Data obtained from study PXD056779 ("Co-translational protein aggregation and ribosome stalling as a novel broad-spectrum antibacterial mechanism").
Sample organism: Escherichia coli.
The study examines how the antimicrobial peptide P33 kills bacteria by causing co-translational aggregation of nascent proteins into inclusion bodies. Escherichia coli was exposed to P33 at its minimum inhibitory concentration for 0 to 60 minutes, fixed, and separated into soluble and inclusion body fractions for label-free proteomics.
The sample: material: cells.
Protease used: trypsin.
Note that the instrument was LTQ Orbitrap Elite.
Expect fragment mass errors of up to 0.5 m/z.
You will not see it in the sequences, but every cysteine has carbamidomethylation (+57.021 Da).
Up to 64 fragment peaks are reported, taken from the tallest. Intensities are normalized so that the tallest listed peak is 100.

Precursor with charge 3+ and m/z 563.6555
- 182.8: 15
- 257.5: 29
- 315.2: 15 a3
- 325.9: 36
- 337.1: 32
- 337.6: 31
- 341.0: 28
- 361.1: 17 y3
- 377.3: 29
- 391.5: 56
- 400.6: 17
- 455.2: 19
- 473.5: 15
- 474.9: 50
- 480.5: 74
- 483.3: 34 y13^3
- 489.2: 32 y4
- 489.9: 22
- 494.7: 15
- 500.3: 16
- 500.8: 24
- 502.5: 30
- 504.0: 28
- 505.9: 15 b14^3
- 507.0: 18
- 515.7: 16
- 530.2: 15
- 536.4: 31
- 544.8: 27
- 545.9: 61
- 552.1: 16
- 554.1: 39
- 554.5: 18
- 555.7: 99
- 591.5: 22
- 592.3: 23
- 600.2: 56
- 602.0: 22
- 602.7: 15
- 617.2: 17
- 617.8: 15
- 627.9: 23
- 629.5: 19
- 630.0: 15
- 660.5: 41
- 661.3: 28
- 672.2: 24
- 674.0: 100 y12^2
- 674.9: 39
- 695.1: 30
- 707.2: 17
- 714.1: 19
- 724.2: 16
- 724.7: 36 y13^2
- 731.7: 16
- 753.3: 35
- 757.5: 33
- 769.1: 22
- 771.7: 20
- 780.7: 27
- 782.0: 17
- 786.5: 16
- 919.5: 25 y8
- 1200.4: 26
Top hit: KLTPGCLFVALKGER, probability 99%
Modifications: only the fixed ones; Theoretical neutral mass: 1687.9443 Da; Mass error: +0.2 ppm; Explained intensity: 15%; Bonds covered: 6 of 14; Protein: UDP-N-acetylmuramoyl-tripeptide--D-alanyl-D-alanine ligase (murF, P11880); Taxon: Escherichia coli; Residues whose order the peaks leave open: K1-L2, P4-L7, F8-L11, G13-E14